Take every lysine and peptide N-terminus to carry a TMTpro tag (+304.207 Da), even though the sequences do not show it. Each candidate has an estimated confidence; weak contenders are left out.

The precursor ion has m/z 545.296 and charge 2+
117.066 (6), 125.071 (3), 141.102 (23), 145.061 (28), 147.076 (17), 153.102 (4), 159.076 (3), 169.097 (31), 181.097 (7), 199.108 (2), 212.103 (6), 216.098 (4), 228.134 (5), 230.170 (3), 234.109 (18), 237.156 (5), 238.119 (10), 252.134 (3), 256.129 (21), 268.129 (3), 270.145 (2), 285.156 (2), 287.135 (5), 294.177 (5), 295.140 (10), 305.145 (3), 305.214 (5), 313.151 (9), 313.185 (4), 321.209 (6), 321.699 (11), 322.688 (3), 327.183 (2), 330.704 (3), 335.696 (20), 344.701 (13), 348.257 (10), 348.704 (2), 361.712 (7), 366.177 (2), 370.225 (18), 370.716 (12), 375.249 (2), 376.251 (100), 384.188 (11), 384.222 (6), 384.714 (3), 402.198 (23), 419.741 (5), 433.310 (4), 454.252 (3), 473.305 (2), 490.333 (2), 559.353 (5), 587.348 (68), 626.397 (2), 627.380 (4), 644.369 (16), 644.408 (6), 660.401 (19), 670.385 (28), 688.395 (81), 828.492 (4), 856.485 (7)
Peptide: APNTPASGA
ID confidence: 99%
Calculated monoisotopic mass: 1088.5787 Da; Explained intensity: 76%; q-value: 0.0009; Specificity: one end was not made by the enzyme; Residues whose order the peaks leave open: G8-A9
Peak labels: 147.08 y2, 234.11 y3, 305.15 y4, 402.20 y5, 376.25 b1, 473.31 b2, 587.35 b3, 688.40 b4, 856.49 b6, 216.10 y3-H2O, 287.14 y4-H2O, 384.19 y5-H2O, 670.39 b4-H2O, 348.26 a1, 559.35 a3, 660.40 a4, 828.49 a6, 117.07 internal-SG-CO, 141.10 internal-PA-CO, 145.06 internal-SG, 159.08 internal-AS, 169.10 internal-PA, 181.10 internal-TP-H2O, 199.11 internal-TP, 212.10 internal-PN, 238.12 internal-PAS-H2O, 252.13 internal-TPA-H2O, 256.13 internal-PAS, 270.15 internal-TPA, 295.14 internal-PNT-H2O, 313.15 internal-PNT, 305.21 intact tag

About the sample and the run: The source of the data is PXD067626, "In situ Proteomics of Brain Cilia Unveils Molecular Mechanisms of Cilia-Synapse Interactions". The sample derives from Mus musculus. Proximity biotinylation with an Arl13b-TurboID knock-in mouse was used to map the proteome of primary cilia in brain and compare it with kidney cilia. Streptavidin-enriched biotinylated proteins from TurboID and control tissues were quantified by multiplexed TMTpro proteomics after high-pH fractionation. Conditions of this sample: extract: streptavidin-enriched biotinylated proteins; fraction: fraction 3. Protease used: trypsin. Fragmentation used: HCD.